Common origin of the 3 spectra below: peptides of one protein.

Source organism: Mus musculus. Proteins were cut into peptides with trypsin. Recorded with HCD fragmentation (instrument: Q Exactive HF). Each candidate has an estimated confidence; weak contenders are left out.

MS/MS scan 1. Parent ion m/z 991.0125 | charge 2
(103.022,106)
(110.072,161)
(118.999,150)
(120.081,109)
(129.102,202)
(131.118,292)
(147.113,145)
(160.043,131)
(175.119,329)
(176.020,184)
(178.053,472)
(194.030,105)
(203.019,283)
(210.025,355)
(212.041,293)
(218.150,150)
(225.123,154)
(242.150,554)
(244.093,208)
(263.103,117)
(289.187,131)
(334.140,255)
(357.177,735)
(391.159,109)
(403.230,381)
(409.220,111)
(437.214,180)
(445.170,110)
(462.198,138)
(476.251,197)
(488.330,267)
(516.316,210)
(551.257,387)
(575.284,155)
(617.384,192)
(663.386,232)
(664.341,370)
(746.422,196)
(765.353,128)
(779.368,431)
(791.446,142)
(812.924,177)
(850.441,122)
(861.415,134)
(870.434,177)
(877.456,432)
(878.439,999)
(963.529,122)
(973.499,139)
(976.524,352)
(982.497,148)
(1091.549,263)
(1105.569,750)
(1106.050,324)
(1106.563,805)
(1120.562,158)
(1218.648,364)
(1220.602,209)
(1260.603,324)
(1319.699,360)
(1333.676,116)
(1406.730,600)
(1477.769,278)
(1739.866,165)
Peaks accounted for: 120.081 immonium F, 175.119 y1, 225.123 b2-NH3, 242.150 b2, 334.140 internal DFA, 357.177 b3, 391.159 internal QDF, 462.198 internal QDFA, 488.330 y4, 575.284 b5, 746.422 y6, 812.924 y14++, 870.434 y15++, 877.456 y7, 976.524 y8, 982.497 prec-NH3++, 1105.569 y9, 1106.563 y9 iso1, 1218.648 y10, 1319.699 y11, 1406.730 y12, 1477.769 y13, 1739.866 y15
Matches:
  LQDFASTIEVMEEGKKR, probability 0.99

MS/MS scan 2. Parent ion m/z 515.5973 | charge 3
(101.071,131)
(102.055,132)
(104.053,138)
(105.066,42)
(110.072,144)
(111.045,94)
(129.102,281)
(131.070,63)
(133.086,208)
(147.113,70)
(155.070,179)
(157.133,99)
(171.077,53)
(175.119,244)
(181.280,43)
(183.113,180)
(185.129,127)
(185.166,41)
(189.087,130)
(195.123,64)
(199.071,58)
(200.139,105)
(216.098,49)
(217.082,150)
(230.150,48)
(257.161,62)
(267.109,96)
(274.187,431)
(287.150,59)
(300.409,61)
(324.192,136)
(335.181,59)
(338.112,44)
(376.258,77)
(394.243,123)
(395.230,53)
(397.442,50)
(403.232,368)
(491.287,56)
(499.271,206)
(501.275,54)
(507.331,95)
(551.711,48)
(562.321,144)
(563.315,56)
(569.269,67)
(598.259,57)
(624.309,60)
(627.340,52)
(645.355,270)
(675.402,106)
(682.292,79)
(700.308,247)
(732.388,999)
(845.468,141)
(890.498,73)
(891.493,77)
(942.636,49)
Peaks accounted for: 102.055 immonium E, 104.053 immonium M, 110.072 immonium H, 175.119 y1, 189.087 internal ES-CO, 199.071 internal ES-H2O, 217.082 internal ES, 257.161 y2-NH3, 267.109 internal HE, 274.187 y2, 335.181 b3-H2O, 403.232 y3, 569.269 b5, 627.340 y5-H2O, 645.355 y5, 682.292 b6-H2O, 700.308 b6, 732.388 y6, 845.468 y7
Matches:
  SKHESMISELEVR, probability 0.98

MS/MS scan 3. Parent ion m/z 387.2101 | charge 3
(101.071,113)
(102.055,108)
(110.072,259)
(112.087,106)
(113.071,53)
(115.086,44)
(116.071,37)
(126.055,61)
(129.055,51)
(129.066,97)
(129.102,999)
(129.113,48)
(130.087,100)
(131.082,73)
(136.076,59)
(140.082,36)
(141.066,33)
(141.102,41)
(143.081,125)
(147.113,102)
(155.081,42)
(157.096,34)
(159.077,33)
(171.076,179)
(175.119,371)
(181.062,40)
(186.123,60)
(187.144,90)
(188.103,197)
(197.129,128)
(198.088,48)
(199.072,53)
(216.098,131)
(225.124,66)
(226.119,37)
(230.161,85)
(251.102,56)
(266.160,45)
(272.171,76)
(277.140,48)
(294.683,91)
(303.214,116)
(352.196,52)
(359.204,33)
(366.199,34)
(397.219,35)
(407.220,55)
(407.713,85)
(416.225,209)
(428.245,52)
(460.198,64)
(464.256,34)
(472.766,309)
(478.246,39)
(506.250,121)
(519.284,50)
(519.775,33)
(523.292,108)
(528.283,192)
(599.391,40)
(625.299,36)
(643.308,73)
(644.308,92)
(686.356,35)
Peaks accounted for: 101.071 immonium Q, 102.055 immonium E, 112.087 immonium R-NH3, 129.113 immonium R, 175.119 y1, 188.103 a2, 198.088 b2-H2O, 199.072 b2-NH3, 216.098 b2, 230.161 y3++, 294.683 y4++, 352.196 y5++, 407.220 y6-H2O++, 407.713 y6-NH3++, 416.225 y6++, 464.256 y7-NH3++, 472.766 y7++, 523.292 y8++, 686.356 y5-NH3
Matches:
  NTLQDEKRR, probability 0.99

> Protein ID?
Myosin-11 (Myh11, O08638).